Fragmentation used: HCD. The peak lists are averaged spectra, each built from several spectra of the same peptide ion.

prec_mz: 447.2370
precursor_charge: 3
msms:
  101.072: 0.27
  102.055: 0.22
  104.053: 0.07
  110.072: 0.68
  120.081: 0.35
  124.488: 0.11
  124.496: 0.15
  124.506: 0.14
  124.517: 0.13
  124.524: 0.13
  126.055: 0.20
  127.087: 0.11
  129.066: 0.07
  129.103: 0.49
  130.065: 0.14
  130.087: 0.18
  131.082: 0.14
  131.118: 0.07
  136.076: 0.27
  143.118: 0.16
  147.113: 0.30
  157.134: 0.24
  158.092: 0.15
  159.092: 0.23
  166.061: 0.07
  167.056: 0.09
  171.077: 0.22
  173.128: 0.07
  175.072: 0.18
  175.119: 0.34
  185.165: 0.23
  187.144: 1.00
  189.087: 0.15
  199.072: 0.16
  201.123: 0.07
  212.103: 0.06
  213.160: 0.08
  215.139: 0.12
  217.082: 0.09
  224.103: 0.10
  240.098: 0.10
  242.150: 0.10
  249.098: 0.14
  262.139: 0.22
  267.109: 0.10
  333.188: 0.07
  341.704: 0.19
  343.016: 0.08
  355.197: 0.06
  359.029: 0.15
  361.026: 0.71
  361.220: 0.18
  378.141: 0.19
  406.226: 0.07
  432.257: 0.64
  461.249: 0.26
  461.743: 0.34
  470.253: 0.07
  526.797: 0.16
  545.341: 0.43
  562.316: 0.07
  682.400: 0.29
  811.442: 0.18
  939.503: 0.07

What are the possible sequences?
ESALQEHIASVR (prob. 99%)

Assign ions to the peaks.
- 175.12: y1 +R
- 361.22: y3 +SV
- 432.26: y4 +A
- 545.34: y5 +I
- 682.40: y6 +H
- 341.70: y6^2+
- 811.44: y7 +E
- 406.23: y7^2+
- 939.50: y8 +Q
- 470.25: y8^2+
- 526.80: y9^2+ +L
- 562.32: y10^2+ +A
- 217.08: b2 +ES
- 158.09: y1-17
- 333.19: y6-17^2+
- 461.25: y8-18^2+
- 461.74: y8-17^2+
- 199.07: b2-18
- 102.06: a1
- 189.09: a2
- 101.07: Imm-Q
- 110.07: Imm-H

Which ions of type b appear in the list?
b2.